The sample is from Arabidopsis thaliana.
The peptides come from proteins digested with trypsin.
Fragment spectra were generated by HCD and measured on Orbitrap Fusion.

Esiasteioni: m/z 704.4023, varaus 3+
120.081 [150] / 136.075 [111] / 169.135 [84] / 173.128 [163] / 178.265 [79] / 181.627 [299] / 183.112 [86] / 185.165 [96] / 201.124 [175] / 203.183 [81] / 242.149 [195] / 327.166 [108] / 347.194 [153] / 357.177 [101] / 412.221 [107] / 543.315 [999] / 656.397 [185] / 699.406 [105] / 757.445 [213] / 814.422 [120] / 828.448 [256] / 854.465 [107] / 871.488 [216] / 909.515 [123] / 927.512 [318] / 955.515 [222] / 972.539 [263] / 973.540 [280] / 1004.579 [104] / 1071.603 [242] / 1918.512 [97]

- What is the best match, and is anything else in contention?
  * LSSGLLQEVIVTNTLPVAEK [very strong, 99%]

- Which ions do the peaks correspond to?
  173.128 (a2); 183.112 (b2-18); 201.124 (b2); 242.149 (LQ internal); 327.166 (b4-18); 347.194 (y3); 357.177 (QEV internal); 543.315 (y5); 656.397 (y6); 699.406 (b7); 757.445 (y7); 828.448 (b8); 854.465 (y8-17); 871.488 (y8); 909.515 (b9-18); 927.512 (b9); 955.515 (y9-17); 972.539 (y9); 973.540 (y9 M+1); 1071.603 (y10)

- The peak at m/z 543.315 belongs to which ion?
  The identity of the m/z 543.315 peak is y5: the last 5 residues (PVAEK), charge 1+.

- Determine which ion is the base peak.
  The peak at m/z 543.315 is assigned to y5, which represents the last 5 residues (PVAEK), charge 1+.

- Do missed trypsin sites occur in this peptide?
  No missed sites.